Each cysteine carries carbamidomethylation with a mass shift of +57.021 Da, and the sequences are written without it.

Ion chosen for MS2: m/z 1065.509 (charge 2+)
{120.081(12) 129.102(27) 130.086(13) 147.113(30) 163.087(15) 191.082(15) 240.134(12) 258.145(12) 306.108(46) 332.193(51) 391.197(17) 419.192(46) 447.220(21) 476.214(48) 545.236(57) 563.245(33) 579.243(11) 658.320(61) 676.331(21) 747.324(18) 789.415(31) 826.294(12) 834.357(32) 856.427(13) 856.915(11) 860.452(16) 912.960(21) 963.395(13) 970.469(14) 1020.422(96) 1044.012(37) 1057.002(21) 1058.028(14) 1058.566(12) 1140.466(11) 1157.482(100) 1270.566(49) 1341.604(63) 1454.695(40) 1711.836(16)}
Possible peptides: {"(carb)-FDLGSLLALHGESGGGEDGQK": "high"}
Mods: carbamylation on the N-terminus
Elemental formula: C90H140N26O34
Intensity explained: 91%
Bond coverage: 16 of 20
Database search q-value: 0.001
Source protein: Small ribosomal subunit protein eS1 (RPS1, A0ABP0AYB4)
Residues: 228-248
Labelled peaks: imm F 120.081 | y1-H2O+ 129.102 | y1-NH3+ 130.086 | y1+ 147.113 | a1+ 163.087 | b1+ 191.082 | y2-NH3+ 258.145 | b2+ 306.108 | y3+ 332.193 | a3+ 391.197 | b3+ 419.192 | y4+ 447.220 | b4+ 476.214 | b5-H2O+ 545.236 | b5+ 563.245 | y12++ 579.243 | b6-H2O+ 658.320 | b6+ 676.331 | y8+ 747.324 | b7+ 789.415 | y9+ 834.357 | b8+ 860.452 | y19++ 912.960 | y10+ 963.395 | y20++ 970.469 | y11+ 1020.422 | precursor-NH3++ 1057.002 | y12-NH3+ 1140.466 | y12+ 1157.482 | y13+ 1270.566 | y14+ 1341.604 | y15+ 1454.695 | y18+ 1711.836

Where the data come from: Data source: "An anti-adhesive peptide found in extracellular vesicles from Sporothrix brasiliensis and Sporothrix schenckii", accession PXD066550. The sample analysed here came from Sporothrix sp. Proteins were subjected to digestion with trypsin. Acquisition: HCD on Orbitrap Exploris 480.